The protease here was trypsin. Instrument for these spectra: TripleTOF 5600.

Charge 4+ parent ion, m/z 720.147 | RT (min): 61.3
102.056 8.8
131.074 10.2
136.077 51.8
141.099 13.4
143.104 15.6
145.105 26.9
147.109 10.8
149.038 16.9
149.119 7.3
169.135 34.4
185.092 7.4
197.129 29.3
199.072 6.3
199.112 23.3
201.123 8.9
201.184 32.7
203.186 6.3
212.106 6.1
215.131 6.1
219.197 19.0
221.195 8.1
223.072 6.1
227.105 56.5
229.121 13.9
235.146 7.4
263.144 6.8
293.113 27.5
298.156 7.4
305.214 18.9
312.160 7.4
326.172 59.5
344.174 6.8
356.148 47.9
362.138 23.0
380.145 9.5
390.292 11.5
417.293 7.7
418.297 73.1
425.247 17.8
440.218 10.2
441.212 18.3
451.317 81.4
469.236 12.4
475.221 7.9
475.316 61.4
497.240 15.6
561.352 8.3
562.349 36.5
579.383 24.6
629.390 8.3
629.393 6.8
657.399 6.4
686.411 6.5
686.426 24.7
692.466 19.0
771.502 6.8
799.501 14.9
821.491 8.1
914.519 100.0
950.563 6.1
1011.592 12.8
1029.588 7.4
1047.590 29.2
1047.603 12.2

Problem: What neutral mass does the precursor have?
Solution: Evaluating 4 × (m/z − 1.00728) gives 2876.559 Da.

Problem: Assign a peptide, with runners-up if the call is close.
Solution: [iTRAQ8plex]-LGPGGLDPVEVYESLPEELQK[iTRAQ8plex] (confidence 0.99)

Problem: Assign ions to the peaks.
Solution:
ion	m/z
E immonium	102.056
Y immonium	136.077
int PV-CO	169.135
int PV	197.129
int SL	201.123
int PE	227.105
int YE	293.113
tag ion	305.214
int LDP	326.172
int PEE	356.148
int YES-H2O	362.138
int YES	380.145
b1	418.297
y1	451.317
b2	475.316
y2-NH3	562.349
y2	579.383
b4	629.393
b5	686.411
y3	692.466
a6	771.502
b6	799.501
y4	821.491
b7	914.519
y5	950.563
b8	1011.592
y6-H2O	1029.588
y6	1047.603